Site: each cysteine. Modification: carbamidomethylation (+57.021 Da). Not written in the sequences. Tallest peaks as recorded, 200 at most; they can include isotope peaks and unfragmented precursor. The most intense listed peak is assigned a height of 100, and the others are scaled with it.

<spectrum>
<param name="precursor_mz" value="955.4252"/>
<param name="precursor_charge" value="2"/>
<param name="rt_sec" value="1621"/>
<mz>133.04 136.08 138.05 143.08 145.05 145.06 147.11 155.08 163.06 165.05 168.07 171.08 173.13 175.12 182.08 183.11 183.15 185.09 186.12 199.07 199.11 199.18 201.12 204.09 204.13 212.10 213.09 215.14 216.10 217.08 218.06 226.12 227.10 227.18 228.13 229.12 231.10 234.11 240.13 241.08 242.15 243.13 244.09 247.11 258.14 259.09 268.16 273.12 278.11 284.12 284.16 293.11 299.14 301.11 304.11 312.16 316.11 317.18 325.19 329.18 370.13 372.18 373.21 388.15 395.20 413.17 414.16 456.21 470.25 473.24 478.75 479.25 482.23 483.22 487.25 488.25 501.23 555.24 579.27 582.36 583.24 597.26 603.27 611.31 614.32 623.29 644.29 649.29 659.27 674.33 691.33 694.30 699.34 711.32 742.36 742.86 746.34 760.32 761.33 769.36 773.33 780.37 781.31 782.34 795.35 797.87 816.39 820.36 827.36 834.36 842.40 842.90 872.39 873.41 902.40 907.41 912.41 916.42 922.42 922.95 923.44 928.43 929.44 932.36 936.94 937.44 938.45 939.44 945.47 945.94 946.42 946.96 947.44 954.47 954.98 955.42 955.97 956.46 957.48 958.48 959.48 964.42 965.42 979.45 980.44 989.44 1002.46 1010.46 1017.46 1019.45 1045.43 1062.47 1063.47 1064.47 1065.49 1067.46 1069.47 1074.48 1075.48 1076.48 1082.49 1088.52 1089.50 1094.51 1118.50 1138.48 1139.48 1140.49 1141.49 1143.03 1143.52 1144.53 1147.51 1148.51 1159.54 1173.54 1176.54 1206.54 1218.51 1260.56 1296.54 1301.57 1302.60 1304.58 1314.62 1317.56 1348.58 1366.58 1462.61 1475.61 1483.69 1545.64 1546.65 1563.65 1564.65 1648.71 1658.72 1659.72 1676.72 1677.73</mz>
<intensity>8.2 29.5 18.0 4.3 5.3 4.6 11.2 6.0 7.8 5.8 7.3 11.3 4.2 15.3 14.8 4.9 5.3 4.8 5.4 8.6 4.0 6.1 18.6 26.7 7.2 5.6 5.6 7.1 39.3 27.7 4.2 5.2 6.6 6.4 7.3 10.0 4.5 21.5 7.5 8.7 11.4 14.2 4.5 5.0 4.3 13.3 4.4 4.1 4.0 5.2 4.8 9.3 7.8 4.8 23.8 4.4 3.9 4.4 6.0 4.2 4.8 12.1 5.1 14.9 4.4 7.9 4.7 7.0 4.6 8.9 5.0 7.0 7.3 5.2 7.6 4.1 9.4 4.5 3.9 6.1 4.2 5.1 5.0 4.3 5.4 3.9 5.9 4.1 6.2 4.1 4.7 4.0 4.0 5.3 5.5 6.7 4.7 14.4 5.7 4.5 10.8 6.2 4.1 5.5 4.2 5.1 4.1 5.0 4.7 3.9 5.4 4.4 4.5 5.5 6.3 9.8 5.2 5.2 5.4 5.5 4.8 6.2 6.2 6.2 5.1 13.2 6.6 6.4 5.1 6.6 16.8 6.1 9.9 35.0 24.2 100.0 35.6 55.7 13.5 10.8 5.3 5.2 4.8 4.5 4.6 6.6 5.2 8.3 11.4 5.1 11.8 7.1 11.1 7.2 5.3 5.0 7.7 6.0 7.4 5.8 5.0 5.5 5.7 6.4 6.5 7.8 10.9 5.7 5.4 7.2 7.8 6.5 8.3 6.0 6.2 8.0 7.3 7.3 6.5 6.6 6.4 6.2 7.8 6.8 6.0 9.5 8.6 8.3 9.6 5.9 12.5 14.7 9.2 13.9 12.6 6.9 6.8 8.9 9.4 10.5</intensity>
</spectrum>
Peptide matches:
  SGQDLLDSGHYSSDTIQS (confident)
Chemical formula: C78H120N22O34; Monoisotopic mass: 1908.8337 Da; Precursor error: +1.1 ppm; Measured neutral mass: 1908.836 Da; Specificity: one end was not made by the enzyme
Annotated peaks: 955.42: p^2; 216.10: y2-H2O; 136.08: Imm-Y; 217.08: y2-NH3; 304.11: SDT internal; 234.11: y2; 946.42: p-H2O^2; 388.15: b4; 1545.64: b15-H2O; 1563.65: b15; 1564.65: b15+i; 773.33: b15-H2O^2; 1677.73: b16+i; 1462.61: b14; 1676.72: b16; 501.23: b5; 1546.65: b15-H2O+i; 1659.72: b16-NH3; 473.24: a5; 1010.46: b10; 1173.54: b11; 1658.72: b16-H2O; 1260.56: b12; 1296.54: y12; 873.41: b9; 782.34: b15^2; 614.32: b6; 711.32: b7-H2O; 483.22: b5-H2O; 1019.45: y9-H2O; 301.11: GQD internal; 370.13: b4-H2O; 145.06: b2; 329.18: y3-H2O; 273.12: b3; 816.39: b8

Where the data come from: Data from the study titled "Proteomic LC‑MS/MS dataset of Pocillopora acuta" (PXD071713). Derived from Pocillopora acuta. Experimental condition: material: whole larvae (pool of 10); time: stage 4 settler. Digestion enzyme: trypsin. The mass spectrometer used was Q Exactive HF, with HCD as the fragmentation method.